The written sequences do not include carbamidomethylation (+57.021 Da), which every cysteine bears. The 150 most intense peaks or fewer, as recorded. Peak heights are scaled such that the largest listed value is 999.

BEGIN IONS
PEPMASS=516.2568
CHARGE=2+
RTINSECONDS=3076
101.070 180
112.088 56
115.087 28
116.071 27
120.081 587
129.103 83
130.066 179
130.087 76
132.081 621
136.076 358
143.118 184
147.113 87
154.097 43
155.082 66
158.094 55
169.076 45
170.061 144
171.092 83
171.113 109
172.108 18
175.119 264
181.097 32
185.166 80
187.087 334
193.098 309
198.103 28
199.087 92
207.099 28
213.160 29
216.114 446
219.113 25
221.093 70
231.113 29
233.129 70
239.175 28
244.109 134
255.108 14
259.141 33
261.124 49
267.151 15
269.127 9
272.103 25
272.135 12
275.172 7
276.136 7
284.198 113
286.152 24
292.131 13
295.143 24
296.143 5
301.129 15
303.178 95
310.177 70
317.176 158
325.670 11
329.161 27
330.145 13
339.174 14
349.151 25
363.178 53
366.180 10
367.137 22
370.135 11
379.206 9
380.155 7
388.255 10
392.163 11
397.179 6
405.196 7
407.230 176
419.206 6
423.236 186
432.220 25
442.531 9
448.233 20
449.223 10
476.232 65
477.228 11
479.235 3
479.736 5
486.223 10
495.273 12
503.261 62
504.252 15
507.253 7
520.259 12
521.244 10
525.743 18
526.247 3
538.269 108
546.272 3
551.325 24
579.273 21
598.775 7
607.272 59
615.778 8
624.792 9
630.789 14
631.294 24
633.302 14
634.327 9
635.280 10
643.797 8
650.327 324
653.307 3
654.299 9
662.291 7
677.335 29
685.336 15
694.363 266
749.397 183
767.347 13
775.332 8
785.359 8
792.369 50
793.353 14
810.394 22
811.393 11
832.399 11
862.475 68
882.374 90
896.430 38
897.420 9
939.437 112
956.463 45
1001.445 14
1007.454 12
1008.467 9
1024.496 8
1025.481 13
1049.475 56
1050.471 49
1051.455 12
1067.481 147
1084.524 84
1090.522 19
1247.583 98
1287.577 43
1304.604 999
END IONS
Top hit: QAFFMPYK (confident, 99%)
Theoretical neutral mass: 1030.4946 Da; Error: +4.3 ppm; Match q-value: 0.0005; Precursor neutral mass: 1030.499 Da; Residues the ladder does not order: Q1-A2
Matched peaks:
120.081,imm F
136.076,imm Y
101.070,a1
407.230,y3
538.269,y4
147.113,y1
129.103,y1-H2O
130.087,y1-NH3
310.177,y2
476.232,b4-H2O
607.272,b5-H2O
261.124,y4-NH3 2+
329.161,b3-H2O
172.108,a2
685.336,y5
330.145,b3-NH3
520.259,y4-H2O
832.399,y6
392.163,int MPY
521.244,y4-NH3
366.180,int AFF
507.253,precursor-H2O 2+
Probably co-isolated: GWGYQFDRDFTR, 3+, precursor 516.58. Ions: y1 175.119, b2 244.109, b3 301.129, y3 423.236, y5 694.363, y7 956.463, y8 1084.524, y9 1247.583, y10 1304.604

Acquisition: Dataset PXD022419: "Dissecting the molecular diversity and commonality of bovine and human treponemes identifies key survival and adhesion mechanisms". Sample conditions: material: cell pellet. The digest was prepared with trypsin. Source instrument: Q Exactive.